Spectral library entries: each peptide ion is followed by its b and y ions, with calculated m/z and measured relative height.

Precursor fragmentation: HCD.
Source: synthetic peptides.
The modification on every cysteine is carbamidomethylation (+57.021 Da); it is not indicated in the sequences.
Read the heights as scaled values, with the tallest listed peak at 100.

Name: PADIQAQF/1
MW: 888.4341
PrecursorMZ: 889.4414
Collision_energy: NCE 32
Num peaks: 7
169.10 10 b2
284.12 100 b3
294.14 9 y2
397.21 41 b4
493.24 8 y4
525.27 34 b5
596.30 34 b6

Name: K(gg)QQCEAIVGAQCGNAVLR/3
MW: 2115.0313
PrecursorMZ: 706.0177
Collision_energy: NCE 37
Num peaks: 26
175.12 39 y1
250.13 1 b3²⁺
288.20 25 y2
371.20 14 b2
387.27 13 y3
394.67 9 b5²⁺
430.19 10 b6²⁺
458.31 15 y4
486.73 3 b7²⁺
499.26 16 b3
572.35 11 y5
629.37 71 y6
659.29 10 b4
788.34 20 b5
789.40 100 y7
859.37 69 b6
917.46 45 y8
971.47 5 b17²⁺
972.46 32 b7
988.50 24 y9
1045.52 100 y10
1071.53 4 b8
1128.55 2 b9
1144.59 33 y11
1199.58 2 b10
1257.67 3 y12

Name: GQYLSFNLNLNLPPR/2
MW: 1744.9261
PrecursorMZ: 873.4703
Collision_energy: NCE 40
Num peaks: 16
175.12 29 y1
186.09 100 b2
272.17 10 y2
349.15 33 b3
369.22 79 y3
462.23 5 b4
482.31 13 y4
596.35 10 y5
709.44 9 y6
823.48 16 y7
936.56 11 y8
1050.61 18 y9
1197.67 16 y10
1284.71 35 y11
1397.79 10 y12
1560.85 4 y13

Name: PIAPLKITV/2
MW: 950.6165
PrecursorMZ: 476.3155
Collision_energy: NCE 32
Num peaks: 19
118.09 7 y1
211.14 100 b2
219.13 30 y2
282.18 60 b3
332.22 2 y3
335.73 12 y6²⁺
367.25 4 b7²⁺
371.25 1 y7²⁺
379.23 3 b4
417.78 2 b8²⁺
460.31 21 y4
492.32 9 b5
573.40 4 y5
620.41 11 b6
670.45 47 y6
733.50 6 b7
741.49 59 y7
834.54 2 b8
854.57 7 y8

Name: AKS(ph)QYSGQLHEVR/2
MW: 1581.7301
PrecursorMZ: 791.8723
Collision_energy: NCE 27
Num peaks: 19
175.12 29 y1
200.14 88 b2
274.19 69 y2
367.14 11 b3
403.23 35 y3
540.29 59 y4
608.81 31 y10²⁺
653.37 25 y5
658.26 12 b5
692.31 63 y11²⁺
756.35 13 y12²⁺
781.43 13 y6
838.45 52 y7
925.48 100 y8
1043.46 10 b9
1088.55 68 y9
1216.61 86 y10
1309.56 17 b11
1383.61 15 y11

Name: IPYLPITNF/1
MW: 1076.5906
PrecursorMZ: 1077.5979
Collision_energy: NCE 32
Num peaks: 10
211.14 36 b2
280.13 6 y2
374.21 100 b3
381.18 16 y3
487.29 30 b4
584.34 20 b5
591.31 87 y5
697.43 10 b6
704.40 11 y6
964.51 4 y8

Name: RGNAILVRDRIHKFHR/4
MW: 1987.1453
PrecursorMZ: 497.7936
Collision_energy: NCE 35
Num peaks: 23
175.12 22 y1
294.17 1 y4²⁺
312.18 2 y2
328.17 2 b3
362.70 1 y5²⁺
384.56 2 b10³⁺
399.21 12 b4
459.25 6 y3
467.94 1 b12³⁺
497.30 7 y7²⁺
498.29 100 b9²⁺
510.64 3 b13³⁺
512.29 6 b5
554.33 3 y13³⁺
554.81 2 y8²⁺
559.67 1 b14³⁺
576.34 1 b10²⁺
587.34 4 y4
592.35 1 y14³⁺
605.35 16 b15³⁺
611.36 11 y15³⁺
625.38 2 b6
724.40 2 y5